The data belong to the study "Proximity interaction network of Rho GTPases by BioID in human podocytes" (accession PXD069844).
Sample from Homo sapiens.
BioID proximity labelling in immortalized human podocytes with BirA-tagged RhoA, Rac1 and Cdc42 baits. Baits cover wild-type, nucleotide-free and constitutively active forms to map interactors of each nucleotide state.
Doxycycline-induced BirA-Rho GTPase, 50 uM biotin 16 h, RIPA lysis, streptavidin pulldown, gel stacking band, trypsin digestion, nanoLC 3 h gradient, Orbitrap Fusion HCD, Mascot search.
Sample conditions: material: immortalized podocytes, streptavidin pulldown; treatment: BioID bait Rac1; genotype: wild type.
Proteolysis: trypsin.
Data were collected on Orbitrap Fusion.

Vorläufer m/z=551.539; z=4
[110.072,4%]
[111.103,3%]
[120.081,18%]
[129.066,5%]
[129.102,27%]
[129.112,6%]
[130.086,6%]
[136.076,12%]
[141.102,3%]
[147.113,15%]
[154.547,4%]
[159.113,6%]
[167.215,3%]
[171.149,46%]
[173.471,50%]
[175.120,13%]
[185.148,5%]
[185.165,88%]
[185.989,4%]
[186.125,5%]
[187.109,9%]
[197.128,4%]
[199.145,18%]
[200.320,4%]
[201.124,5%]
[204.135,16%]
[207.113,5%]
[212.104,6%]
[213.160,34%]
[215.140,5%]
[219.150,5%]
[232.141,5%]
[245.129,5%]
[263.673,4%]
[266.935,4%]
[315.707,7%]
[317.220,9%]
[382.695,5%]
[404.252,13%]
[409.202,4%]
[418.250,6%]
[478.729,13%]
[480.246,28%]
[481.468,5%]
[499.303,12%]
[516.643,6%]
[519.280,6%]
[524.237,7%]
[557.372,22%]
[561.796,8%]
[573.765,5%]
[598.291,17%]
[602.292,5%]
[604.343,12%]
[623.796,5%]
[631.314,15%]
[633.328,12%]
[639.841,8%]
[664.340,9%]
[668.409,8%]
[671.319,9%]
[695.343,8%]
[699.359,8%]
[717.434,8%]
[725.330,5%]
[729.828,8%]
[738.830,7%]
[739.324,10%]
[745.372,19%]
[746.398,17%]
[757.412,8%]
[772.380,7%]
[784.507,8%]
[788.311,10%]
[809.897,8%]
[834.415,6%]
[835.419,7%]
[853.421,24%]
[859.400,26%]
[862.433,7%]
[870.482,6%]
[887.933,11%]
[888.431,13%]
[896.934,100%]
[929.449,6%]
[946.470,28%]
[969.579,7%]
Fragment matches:
ion	m/z
imm. H	110.072
imm. F	120.081
y1-H2O+	129.102
y1-NH3+	130.086
y1+	147.113
y3++	159.113
internal VV-CO	171.149
a2+	185.165
y2-H2O+	186.125
y2-NH3+	187.109
internal VV	199.145
internal SL	201.124
y2+	204.135
b2+	213.160
y3+	317.220
y4+	404.252
y5+	519.280
y16+++	598.291
y17+++	631.314
y6+	633.328
y18+++	664.340
y13++	745.372
y7+	746.398
y14++	809.897
b15-NH3++	834.415
y15++	853.421
y16-H2O++	887.933
y16-NH3++	888.431
y16++	896.934
y17++	946.470
Top hit: VIVVSSESHRFTDINDSLGK
How sure: 99%
Runners-up: n/a
Mods: none | Molecular formula: C95H155N27O33 | Theoretical neutral mass: 2202.1281 Da | Intensity explained: 56% | Backbone bonds with an ion: 13 of 19 | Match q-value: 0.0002 | Protein: WW domain-containing oxidoreductase (WWOX, Q9NZC7) | Location: 255-274 | Measured neutral mass: 2202.127 Da | Residues whose order the peaks leave open: V1-I2, S8-D13